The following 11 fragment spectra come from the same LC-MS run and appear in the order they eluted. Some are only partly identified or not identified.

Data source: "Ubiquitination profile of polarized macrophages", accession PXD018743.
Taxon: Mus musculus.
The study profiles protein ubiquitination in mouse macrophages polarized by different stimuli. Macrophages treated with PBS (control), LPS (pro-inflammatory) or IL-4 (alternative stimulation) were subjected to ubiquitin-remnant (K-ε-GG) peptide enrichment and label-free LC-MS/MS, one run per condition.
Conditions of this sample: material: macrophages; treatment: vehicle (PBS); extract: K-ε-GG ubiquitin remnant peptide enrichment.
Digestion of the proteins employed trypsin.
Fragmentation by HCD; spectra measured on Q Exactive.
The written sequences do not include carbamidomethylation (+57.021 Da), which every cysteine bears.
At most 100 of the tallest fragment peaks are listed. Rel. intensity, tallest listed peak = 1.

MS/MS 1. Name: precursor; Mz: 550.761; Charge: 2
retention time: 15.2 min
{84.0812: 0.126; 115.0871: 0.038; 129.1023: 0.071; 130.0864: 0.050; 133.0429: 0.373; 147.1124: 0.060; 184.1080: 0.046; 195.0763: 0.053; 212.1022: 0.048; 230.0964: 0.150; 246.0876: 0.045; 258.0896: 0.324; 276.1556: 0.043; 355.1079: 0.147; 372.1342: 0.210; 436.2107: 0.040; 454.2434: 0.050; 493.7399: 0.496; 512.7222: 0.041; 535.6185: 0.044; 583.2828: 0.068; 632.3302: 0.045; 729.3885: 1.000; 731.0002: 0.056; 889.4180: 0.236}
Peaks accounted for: {"147.1124": "y1 +K", "276.1556": "y2 +E", "632.3302": "y4 +NK(gg)", "729.3885": "y5 +P", "889.4180": "y6 +C", "493.7399": "y7++ +P", "212.1022": "b2 +NP", "372.1342": "b3 +C", "129.1023": "y1-H2O", "130.0864": "y1-NH3", "436.2107": "y6-H2O++", "195.0763": "b2-NH3", "355.1079": "b3-NH3", "184.1080": "a2", "230.0964": "int(PC-CO)", "258.0896": "int(PC)", "454.2434": "int(PNK(gg))", "583.2828": "int(PNK(gg)E)", "84.0812": "imm(K-NH3)", "133.0429": "imm(C(cam))"}
Likeliest peptide: NPCPNK(gg)EK
ID confidence: 0.99
Other candidates: -
Molecular formula: C44H73N15O16S; Matched intensity: 94%; Backbone bonds with an ion: 6 of 7; Protein's organism: Mus musculus; Measured neutral mass: 1099.507 Da; Order not fixed by the main ion series: N5-K6

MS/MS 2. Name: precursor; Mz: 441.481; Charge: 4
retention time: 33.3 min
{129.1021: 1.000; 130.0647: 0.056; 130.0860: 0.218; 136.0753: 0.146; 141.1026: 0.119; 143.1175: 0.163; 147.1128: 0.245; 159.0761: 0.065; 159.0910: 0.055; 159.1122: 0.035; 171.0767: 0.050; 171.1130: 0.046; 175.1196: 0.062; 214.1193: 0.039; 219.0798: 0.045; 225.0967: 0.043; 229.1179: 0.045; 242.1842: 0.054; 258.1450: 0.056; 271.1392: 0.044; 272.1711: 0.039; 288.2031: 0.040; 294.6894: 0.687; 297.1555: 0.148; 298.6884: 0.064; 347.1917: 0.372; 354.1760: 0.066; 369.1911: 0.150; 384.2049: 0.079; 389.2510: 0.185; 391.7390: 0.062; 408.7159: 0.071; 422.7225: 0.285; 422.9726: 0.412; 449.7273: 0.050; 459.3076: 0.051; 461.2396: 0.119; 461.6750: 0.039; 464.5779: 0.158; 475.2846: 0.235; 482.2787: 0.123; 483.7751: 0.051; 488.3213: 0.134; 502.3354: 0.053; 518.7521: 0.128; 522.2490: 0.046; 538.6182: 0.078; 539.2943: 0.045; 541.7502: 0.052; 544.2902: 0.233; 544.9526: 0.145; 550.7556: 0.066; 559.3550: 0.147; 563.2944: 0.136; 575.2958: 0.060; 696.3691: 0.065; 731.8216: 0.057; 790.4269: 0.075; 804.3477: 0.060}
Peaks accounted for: {"147.1128": "y1 +K", "347.1917": "y3 +AE", "475.2846": "y4 +K", "294.6894": "y5++ +L", "790.4269": "y7 +SD", "461.2396": "y8++ +M", "518.7521": "y9++ +D", "575.2958": "y10++ +L", "696.3691": "y13++ +GGK", "464.5779": "y13+++", "354.1760": "b9+++", "129.1021": "y1-H2O", "130.0860": "y1-NH3", "258.1450": "y2-H2O", "522.2490": "b9-NH3++"}
Likeliest peptide: EK(gg)GGKLDMSDLKAEK
ID confidence: 0.75
Other candidates: EKGGK(gg)LDMSDLKAEK [0.20]
Too few site-determining ions to place the modification firmly.
Measured neutral mass: 1761.895 Da

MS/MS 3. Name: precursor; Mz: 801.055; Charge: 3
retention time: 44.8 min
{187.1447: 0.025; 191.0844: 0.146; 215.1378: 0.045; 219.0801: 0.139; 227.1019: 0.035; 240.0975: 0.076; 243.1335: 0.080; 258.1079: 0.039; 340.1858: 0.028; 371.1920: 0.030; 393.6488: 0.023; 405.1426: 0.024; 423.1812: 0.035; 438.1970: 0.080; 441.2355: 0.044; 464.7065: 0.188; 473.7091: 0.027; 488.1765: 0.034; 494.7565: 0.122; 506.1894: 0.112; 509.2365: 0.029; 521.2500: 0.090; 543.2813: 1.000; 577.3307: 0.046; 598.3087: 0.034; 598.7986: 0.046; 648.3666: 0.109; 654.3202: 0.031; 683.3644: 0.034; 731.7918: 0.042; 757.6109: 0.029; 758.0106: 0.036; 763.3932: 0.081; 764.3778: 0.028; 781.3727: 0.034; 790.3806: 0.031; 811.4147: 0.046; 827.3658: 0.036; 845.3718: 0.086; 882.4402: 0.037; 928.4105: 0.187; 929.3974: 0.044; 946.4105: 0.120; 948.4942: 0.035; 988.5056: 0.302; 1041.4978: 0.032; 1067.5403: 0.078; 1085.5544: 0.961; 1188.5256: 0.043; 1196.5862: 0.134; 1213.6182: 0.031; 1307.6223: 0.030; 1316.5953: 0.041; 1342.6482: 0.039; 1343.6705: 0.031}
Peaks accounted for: {"577.3307": "y4", "648.3666": "y5 +A", "763.3932": "y6 +D", "988.5056": "y8 +PQ", "494.7565": "y8++", "1085.5544": "y9 +P", "543.2813": "y9++", "1213.6182": "y10 +Q", "1342.6482": "y11 +E", "948.4942": "y16++", "219.0801": "b2 +M(ox)A", "405.1426": "b4 +GE", "506.1894": "b5 +T", "845.3718": "b8 +PEL", "946.4105": "b9 +T", "1188.5256": "b11 +LE", "1316.5953": "b12 +Q", "1067.5403": "y9-H2O", "1196.5862": "y10-NH3", "598.3087": "y10-H2O++", "598.7986": "y10-NH3++", "488.1765": "b5-H2O", "781.3727": "b8-CH4SO", "827.3658": "b8-H2O", "928.4105": "b9-H2O", "1041.4978": "b10-H2O", "191.0844": "a2", "187.1447": "int(LT-CO)", "215.1378": "int(LT)", "227.1019": "int(PE)", "240.0975": "int(EQ-H2O)", "243.1335": "int(EL)", "258.1079": "int(EQ)", "340.1858": "int(PEL)", "371.1920": "int(LEQ)", "438.1970": "int(PPQD)", "441.2355": "int(TPEL)", "509.2365": "int(PPQDA)", "683.3644": "int(PELTLE)"}
Likeliest peptide: M(ox)AGETPELTLEQPPQDASTK(gg)K
ID confidence: 0.99
Other candidates: -
Molecular formula: C100H165N27O39S; Matched intensity: 86%; Backbone bonds with an ion: 12 of 20; Measured neutral mass: 2400.143 Da; Order not fixed by the main ion series: M1-A2, G3-E4, P6-L8, P14-Q15, S18-K21

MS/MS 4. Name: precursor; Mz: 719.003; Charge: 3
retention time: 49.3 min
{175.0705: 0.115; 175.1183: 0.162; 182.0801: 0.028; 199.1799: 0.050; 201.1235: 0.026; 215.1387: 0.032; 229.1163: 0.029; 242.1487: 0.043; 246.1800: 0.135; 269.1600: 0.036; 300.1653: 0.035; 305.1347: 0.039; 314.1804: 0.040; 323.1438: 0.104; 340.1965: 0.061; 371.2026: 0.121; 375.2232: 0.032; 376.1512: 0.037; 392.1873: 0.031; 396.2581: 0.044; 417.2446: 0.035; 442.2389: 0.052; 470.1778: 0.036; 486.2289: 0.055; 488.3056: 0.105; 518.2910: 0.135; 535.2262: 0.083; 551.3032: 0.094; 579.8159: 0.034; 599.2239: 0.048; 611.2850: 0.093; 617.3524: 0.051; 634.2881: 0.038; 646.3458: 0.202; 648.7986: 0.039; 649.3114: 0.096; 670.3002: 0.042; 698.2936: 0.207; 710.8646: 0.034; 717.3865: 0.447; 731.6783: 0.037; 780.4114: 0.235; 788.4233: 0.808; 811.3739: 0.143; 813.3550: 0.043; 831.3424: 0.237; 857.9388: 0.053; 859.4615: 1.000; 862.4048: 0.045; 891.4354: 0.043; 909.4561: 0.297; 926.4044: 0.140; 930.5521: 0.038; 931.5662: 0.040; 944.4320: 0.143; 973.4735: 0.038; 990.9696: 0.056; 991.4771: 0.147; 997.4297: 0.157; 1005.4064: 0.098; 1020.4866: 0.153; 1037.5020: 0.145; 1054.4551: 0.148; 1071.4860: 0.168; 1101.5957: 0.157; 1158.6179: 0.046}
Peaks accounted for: {"246.1800": "y2 +VK", "375.2232": "y3 +E", "488.3056": "y4 +L", "617.3524": "y5 +E", "780.4114": "y6 +Y", "909.4561": "y7 +E", "1037.5020": "y8 +Q", "990.9696": "y16++", "175.0705": "b2 +SS", "1005.4064": "b9", "891.4354": "y7-H2O", "1020.4866": "y8-NH3"}
Likeliest peptide: SSPK(gg)SSDSDLQEYELEVK
ID confidence: 0.99
Other candidates: -
Molecular formula: C90H143N23O38; Matched intensity: 19%; Backbone bonds with an ion: 9 of 17; Protein's organism: Mus musculus; Measured neutral mass: 2153.987 Da; Order not fixed by the main ion series: P3-D9, V17-K18

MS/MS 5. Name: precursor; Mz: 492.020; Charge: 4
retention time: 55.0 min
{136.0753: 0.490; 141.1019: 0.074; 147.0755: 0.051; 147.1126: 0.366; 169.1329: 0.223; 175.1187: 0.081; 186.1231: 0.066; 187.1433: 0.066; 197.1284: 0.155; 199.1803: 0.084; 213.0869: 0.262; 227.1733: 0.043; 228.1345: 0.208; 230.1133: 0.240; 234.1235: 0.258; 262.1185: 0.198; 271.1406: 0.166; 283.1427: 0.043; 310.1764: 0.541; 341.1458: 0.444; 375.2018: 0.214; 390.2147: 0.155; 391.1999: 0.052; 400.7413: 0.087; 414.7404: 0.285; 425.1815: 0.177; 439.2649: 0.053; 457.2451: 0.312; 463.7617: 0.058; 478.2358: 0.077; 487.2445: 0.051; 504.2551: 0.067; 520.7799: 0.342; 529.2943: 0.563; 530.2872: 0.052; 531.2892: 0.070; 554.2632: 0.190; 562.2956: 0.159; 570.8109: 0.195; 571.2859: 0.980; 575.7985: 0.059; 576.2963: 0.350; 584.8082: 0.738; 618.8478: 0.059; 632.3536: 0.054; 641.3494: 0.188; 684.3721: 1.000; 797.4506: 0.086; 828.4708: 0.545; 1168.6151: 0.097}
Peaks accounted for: {"147.1126": "y1 +K", "310.1764": "y2 +Y", "457.2451": "y3 +F", "571.2859": "y4 +N", "684.3721": "y5 +I", "797.4506": "y6 +I", "390.2147": "b2 +FK(gg)", "504.2551": "b3 +N", "632.3536": "b4 +K", "828.4708": "b6 +PV", "414.7404": "b6++", "520.7799": "b8++ +PD", "1168.6151": "b9 +Q", "584.8082": "b9++", "641.3494": "b10++ +I", "554.2632": "y4-NH3", "575.7985": "b9-H2O++", "576.2963": "b9-NH3++", "169.1329": "int(PV-CO)", "197.1284": "int(PV)", "199.1803": "int(II-CO)", "213.0869": "int(PD)", "227.1733": "int(II)", "228.1345": "int(IN)", "234.1235": "int(NF-CO)", "262.1185": "int(NF)", "341.1458": "int(PDQ)", "375.2018": "int(INF)", "425.1815": "int(NFY)", "439.2649": "int(NKPV)", "136.0753": "imm(Y)"}
Likeliest peptide: FK(gg)NKPVPDQIINFYK
ID confidence: 0.85
Other candidates: FKNK(gg)PVPDQIINFYK [0.15]
Too few site-determining ions to place the modification firmly.
Molecular formula: C93H141N23O24; Matched intensity: 81%; Backbone bonds with an ion: 11 of 14; Protein's organism: Mus musculus; Measured neutral mass: 1964.051 Da; Order not fixed by the main ion series: F1-K2, P5-V6, P7-D8

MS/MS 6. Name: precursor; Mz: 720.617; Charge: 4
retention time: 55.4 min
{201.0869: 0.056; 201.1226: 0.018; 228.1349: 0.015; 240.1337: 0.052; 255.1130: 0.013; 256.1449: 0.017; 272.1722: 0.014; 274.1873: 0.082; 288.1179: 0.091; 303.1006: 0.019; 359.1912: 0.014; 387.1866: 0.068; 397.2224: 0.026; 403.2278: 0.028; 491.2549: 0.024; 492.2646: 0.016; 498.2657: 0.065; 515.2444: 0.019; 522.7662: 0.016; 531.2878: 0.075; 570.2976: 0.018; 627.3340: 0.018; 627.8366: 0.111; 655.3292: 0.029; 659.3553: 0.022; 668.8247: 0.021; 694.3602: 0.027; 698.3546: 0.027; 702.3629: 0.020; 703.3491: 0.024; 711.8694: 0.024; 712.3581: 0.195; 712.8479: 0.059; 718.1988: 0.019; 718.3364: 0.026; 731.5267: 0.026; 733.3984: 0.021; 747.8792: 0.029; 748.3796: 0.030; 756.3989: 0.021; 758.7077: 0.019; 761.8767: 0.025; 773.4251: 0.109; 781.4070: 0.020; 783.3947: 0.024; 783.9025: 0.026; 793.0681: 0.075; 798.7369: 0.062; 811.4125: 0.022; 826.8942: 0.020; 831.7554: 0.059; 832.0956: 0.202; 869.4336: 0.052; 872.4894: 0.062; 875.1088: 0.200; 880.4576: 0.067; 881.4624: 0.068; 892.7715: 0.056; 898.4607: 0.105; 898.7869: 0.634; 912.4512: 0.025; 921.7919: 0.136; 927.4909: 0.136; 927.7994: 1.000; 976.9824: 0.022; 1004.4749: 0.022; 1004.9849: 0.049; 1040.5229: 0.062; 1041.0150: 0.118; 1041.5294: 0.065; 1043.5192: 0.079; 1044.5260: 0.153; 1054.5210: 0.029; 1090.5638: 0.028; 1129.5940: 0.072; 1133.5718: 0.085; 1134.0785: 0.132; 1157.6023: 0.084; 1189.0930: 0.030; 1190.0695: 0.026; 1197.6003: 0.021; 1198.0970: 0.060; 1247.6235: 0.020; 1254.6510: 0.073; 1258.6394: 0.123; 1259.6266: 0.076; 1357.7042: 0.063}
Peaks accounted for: {"274.1873": "y2 +VR", "403.2278": "y3 +E", "531.2878": "y4 +Q", "773.4251": "y5 +K(gg)", "872.4894": "y6 +V", "1129.5940": "y8 +QE", "1258.6394": "y9 +E", "1357.7042": "y10 +V", "747.8792": "y11++ +H", "783.3947": "y12++ +A", "1040.5229": "y16++", "1133.5718": "y18++ +SV", "1197.6003": "y19++ +Q", "798.7369": "y19+++", "831.7554": "y20+++ +V", "898.4607": "y22+++ +AE", "387.1866": "b4", "761.8767": "b14++", "811.4125": "b15++ +V", "1004.4749": "b18++ +EQE", "869.4336": "b22+++", "756.3989": "y5-NH3", "492.2646": "y7-H2O++", "1189.0930": "y19-NH3++", "240.1337": "b3-H2O", "359.1912": "a4", "288.1179": "int(SAE)", "515.2444": "int(KEEQ)", "748.3796": "y11++ isotope", "783.9025": "y12++ isotope", "1004.9849": "b18++ isotope", "1134.0785": "y18++ isotope"}
Likeliest peptide: VSAEVQSVKEEQAHVEQEVK(gg)QEVR
ID confidence: 0.99
Other candidates: -
Molecular formula: C120H199N37O45; Matched intensity: 28%; Backbone bonds with an ion: 15 of 23; Protein's organism: Mus musculus; Measured neutral mass: 2878.439 Da; Order not fixed by the main ion series: V1-S2, A3-E4, S7-V8, K9-Q12, Q17-E18, V23-R24

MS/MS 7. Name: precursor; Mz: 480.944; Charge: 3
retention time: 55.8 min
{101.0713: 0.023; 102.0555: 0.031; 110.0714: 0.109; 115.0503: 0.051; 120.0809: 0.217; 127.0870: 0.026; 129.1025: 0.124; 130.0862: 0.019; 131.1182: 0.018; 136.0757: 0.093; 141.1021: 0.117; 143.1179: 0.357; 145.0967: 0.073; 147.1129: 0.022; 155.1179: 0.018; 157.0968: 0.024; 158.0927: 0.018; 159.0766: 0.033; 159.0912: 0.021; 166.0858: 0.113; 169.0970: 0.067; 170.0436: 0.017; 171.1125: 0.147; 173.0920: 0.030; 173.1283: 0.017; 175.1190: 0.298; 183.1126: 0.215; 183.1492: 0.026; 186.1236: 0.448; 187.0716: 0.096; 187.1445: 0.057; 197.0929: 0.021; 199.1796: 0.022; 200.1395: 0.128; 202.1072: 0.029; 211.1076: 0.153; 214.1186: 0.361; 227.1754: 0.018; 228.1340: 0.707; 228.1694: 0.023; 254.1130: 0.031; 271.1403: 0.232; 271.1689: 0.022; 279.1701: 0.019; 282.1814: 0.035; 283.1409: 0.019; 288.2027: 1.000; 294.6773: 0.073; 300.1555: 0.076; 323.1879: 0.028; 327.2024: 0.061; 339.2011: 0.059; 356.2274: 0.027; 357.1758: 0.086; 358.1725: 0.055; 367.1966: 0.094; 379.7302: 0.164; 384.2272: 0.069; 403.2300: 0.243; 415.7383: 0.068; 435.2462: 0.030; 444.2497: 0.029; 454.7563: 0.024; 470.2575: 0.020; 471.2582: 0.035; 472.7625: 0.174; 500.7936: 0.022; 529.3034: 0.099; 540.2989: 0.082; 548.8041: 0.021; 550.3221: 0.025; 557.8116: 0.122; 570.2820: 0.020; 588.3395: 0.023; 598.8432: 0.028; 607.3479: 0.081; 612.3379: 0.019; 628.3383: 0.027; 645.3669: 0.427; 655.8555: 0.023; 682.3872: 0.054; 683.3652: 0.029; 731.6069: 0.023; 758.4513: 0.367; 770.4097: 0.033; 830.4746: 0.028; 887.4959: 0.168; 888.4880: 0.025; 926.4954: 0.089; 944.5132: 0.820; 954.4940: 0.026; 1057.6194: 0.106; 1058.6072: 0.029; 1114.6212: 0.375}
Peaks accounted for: {"175.1190": "y1 +R", "288.2027": "y2 +I", "403.2300": "y3 +D", "645.3669": "y4 +K(gg)", "323.1879": "y4++", "758.4513": "y5 +I", "379.7302": "y5++", "887.4959": "y6 +E", "444.2497": "y6++", "944.5132": "y7 +G", "472.7625": "y7++", "529.3034": "y8++ +I", "1114.6212": "y9 +G", "557.8116": "y9++", "607.3479": "y10++ +V", "228.1340": "b2 +IN", "327.2024": "b3 +V", "384.2272": "b4 +G", "683.3652": "b7 +IGE", "158.0927": "y1-NH3", "628.3383": "y4-NH3", "435.2462": "y6-H2O++", "548.8041": "y9-H2O++", "655.8555": "y11-NH3++", "211.1076": "b2-NH3", "367.1966": "b4-NH3", "200.1395": "a2", "356.2274": "a4", "129.1025": "int(VG-CO)", "143.1179": "int(GI-CO)", "157.0968": "int(VG)", "159.0766": "int(GE-CO)", "171.1125": "int(GI)", "186.1236": "int(NV-CO)", "187.0716": "int(GE)", "214.1186": "int(NV)", "271.1403": "int(NVG)", "300.1555": "int(IGE)", "357.1758": "int(GIGE)", "358.1725": "int(K(gg)D)", "471.2582": "int(IK(gg)D)", "102.0555": "imm(E)"}
Likeliest peptide: INVGIGEIK(gg)DIR
ID confidence: 0.99
Other candidates: -
Molecular formula: C62H109N19O20; Matched intensity: 76%; Backbone bonds with an ion: 10 of 11; Protein's organism: Mus musculus; Measured neutral mass: 1439.810 Da; Order not fixed by the main ion series: I1-N2

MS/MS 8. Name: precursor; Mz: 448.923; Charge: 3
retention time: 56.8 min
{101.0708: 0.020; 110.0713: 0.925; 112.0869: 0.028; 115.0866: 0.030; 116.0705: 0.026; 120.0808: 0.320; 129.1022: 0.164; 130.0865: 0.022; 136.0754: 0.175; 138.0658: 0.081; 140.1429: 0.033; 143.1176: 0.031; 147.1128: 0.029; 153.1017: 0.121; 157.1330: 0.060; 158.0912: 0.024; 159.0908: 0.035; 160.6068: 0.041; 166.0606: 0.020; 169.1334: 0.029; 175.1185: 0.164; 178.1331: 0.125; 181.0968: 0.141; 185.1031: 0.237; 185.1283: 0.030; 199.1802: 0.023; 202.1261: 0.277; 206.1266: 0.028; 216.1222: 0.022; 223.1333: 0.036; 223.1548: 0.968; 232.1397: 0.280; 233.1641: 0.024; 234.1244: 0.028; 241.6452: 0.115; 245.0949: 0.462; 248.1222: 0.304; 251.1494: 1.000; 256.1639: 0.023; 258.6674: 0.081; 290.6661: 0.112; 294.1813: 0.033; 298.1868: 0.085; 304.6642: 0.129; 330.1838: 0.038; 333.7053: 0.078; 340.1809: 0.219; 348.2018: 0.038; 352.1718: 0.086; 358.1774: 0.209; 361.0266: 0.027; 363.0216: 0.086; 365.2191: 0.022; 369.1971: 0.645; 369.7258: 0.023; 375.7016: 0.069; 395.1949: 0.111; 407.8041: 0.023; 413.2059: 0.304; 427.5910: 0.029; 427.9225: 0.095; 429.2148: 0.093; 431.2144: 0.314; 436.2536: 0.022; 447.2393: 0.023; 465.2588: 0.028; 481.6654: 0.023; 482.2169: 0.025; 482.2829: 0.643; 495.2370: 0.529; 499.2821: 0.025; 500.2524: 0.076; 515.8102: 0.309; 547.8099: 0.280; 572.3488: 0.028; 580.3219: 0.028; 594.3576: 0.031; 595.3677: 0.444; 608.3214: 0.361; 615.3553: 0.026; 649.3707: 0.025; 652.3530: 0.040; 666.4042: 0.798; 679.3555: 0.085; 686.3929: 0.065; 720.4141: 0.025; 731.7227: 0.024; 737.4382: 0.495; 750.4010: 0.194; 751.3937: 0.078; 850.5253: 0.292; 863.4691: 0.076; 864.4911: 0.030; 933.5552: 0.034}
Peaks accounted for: {"175.1185": "y1 +R", "232.1397": "y2 +G", "369.1971": "y3 +H", "185.1031": "y3++", "482.2829": "y4 +L", "241.6452": "y4++", "595.3677": "y5 +L", "298.1868": "y5++", "666.4042": "y6 +A", "333.7053": "y6++", "737.4382": "y7 +A", "850.5253": "y8 +I", "499.2821": "y9++ +M(ox)", "547.8099": "y10++ +P", "251.1494": "b2 +HL", "348.2018": "b3 +P", "495.2370": "b4 +M(ox)", "248.1222": "b4++", "608.3214": "b5 +I", "304.6642": "b5++", "679.3555": "b6 +A", "340.1809": "b6++", "750.4010": "b7 +A", "375.7016": "b7++", "158.0912": "y1-NH3", "352.1718": "y3-NH3", "465.2588": "y4-NH3", "649.3707": "y6-NH3", "720.4141": "y7-NH3", "933.5552": "y9-CH4SO", "515.8102": "y10-CH4SO++", "615.3553": "b6-CH4SO", "686.3929": "b7-CH4SO", "223.1548": "a2", "580.3219": "a5", "427.5910": "precursor-CH4SO+++", "157.1330": "int(IA-CO)", "185.1283": "int(IA)", "245.0949": "int(PM(ox))", "256.1639": "int(IAA)", "358.1774": "int(LPM(ox))", "429.2148": "int(PM(ox)IA)", "500.2524": "int(PM(ox)IAA)", "110.0713": "imm(H)", "112.0869": "imm(R-NH3)"}
Likeliest peptide: HLPM(ox)IAALLHGR
ID confidence: 0.99
Other candidates: -
Molecular formula: C60H101N19O14S; Matched intensity: 76%; Backbone bonds with an ion: 10 of 11; Protein's organism: Mus musculus; Measured neutral mass: 1343.747 Da; Order not fixed by the main ion series: H1-L2

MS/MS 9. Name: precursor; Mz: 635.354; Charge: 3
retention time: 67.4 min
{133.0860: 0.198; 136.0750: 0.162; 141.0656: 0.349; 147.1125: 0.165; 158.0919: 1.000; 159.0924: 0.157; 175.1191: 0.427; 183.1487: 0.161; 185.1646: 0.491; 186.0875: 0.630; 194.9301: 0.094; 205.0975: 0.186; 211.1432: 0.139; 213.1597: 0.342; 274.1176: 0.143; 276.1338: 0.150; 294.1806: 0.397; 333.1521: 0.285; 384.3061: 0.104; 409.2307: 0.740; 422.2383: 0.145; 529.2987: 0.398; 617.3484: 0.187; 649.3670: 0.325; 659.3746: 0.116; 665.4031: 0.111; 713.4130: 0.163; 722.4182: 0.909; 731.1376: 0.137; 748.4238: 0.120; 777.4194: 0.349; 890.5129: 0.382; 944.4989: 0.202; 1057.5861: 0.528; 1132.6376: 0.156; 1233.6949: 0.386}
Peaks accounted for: {"147.1125": "y1 +K", "294.1806": "y2 +F", "422.2383": "y3 +Q", "649.3670": "y5 +NI", "777.4194": "y6 +Q", "890.5129": "y7 +L", "1132.6376": "y8 +K(gg)", "1233.6949": "y9 +T", "617.3484": "y9++", "722.4182": "y11++ +PL", "186.0875": "b2 +NA", "333.1521": "b3 +F", "713.4130": "y11-H2O++", "158.0919": "a2", "183.1487": "int(PL-CO)", "205.0975": "int(FG)", "211.1432": "int(PL)", "276.1338": "int(QF)"}
Likeliest peptide: NAFGAPLTK(gg)LQNIQFK
ID confidence: 0.99
Other candidates: -
Molecular formula: C87H138N24O24; Matched intensity: 56%; Backbone bonds with an ion: 11 of 15; Protein's organism: Mus musculus; Measured neutral mass: 1903.040 Da; Order not fixed by the main ion series: N1-A2, G4-A5, P6-L7, N12-I13

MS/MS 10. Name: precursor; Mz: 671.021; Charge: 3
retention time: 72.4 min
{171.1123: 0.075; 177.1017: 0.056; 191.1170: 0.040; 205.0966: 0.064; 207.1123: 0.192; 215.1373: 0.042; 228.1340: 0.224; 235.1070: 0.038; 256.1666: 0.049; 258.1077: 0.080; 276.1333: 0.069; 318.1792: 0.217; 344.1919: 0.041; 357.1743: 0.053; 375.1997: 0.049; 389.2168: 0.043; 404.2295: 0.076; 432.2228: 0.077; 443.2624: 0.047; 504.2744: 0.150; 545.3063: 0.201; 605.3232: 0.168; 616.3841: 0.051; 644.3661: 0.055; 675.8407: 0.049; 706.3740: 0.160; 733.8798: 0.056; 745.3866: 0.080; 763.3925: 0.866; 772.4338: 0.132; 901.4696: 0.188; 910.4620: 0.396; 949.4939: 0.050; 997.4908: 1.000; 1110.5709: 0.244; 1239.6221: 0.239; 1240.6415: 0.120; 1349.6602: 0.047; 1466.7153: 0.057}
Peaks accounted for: {"504.2744": "y3 +K(gg)DK", "605.3232": "y4 +T", "706.3740": "y5 +T", "763.3925": "y6 +G", "910.4620": "y7 +F", "997.4908": "y8 +S", "1110.5709": "y9 +I", "1239.6221": "y10 +E", "733.8798": "y12++ +VQ", "949.4939": "y17++", "171.1123": "b2 +LG", "318.1792": "b3 +F", "389.2168": "b4 +A", "545.3063": "b6 +GV", "644.3661": "b7 +V", "772.4338": "b8 +Q", "901.4696": "b9 +E", "745.3866": "y6-H2O", "1349.6602": "y11-H2O", "675.8407": "y11-NH3++", "616.3841": "a7", "177.1017": "int(GF-CO)", "205.0966": "int(GF)", "207.1123": "int(SF-CO)", "228.1340": "int(VQ)", "235.1070": "int(SF)", "256.1666": "int(GVV)", "258.1077": "int(QE)", "276.1333": "int(GFA)", "344.1919": "int(TK(gg))", "357.1743": "int(VQE)", "375.1997": "int(FAGV)"}
Likeliest peptide: LGFAGVVQEISFGTTK(gg)DK
ID confidence: 0.99
Other candidates: -
Molecular formula: C90H143N23O29; Matched intensity: 92%; Backbone bonds with an ion: 14 of 17; Protein's organism: Mus musculus; Measured neutral mass: 2010.041 Da; Order not fixed by the main ion series: G5-V6, K16-K18

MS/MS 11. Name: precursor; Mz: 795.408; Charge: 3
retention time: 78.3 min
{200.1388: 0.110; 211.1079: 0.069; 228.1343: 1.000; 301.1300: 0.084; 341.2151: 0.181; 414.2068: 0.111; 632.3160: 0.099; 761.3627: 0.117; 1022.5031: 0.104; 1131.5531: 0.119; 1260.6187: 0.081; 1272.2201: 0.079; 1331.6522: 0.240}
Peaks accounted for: {"632.3160": "y6", "761.3627": "y7 +E", "1131.5531": "y9 +K(gg)Q", "1260.6187": "y10 +E", "1331.6522": "y11 +A", "1022.5031": "y17++", "228.1343": "b2 +LN", "341.2151": "b3 +I", "211.1079": "b2-NH3", "200.1388": "a2", "301.1300": "int(WN)"}
Likeliest peptide: LNIWNIADIAEK(gg)QEADEGLK
ID confidence: 0.90
Other candidates: -
Molecular formula: C104H166N28O36; Matched intensity: 92%; Backbone bonds with an ion: 7 of 19; Protein's organism: Mus musculus; Measured neutral mass: 2383.202 Da; Order not fixed by the main ion series: L1-N2, W4-I9, K12-Q13, A15-K20